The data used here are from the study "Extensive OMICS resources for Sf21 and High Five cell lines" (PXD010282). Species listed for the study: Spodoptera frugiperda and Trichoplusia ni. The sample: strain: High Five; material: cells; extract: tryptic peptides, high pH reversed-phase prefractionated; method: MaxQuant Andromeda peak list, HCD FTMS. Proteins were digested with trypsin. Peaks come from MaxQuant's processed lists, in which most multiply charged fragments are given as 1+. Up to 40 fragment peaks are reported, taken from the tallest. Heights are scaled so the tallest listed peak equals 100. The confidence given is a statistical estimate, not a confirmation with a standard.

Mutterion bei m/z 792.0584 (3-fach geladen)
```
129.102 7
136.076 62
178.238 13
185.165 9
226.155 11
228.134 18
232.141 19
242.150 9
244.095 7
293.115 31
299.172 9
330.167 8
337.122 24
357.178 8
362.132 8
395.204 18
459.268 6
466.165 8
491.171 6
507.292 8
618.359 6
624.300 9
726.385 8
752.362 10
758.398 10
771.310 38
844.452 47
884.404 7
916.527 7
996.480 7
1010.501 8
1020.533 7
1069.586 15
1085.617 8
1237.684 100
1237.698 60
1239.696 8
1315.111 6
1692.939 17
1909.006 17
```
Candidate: [Acetyl]-MYESEIQDVPAPKPESSLGVR, probability 90%
Monoisotopic mass: 2373.1522 Da
Error: +0.5 ppm
Intensity explained: 55%
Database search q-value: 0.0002
From protein: Putative inorganic phosphate cotransporter (LOC113498630, A0A7E5W1X6)
Residues: 1-21
Species: Trichoplusia ni
Measured neutral mass: 2373.153 Da
Order not fixed by the main ion series: M1-Y2, S4-E5, I6-Q7, D8-V9, P10-A11, P12-K13, P14-E15, S16-R21
Fragment ions: 618.359 (y6) | 844.452 (y8) | 1069.586 (y10) | 1237.684 (y12) | 726.385 (y14^2) | 1692.939 (y16) | 1909.006 (y18) | 337.122 (b2) | 466.165 (b3) | 226.155 (internal PK) | 242.150 (internal IQ) | 244.095 (internal QD) | 293.115 (internal YE) | 330.167 (internal SEI) | 357.178 (internal IQD) | 136.076 (imm Y)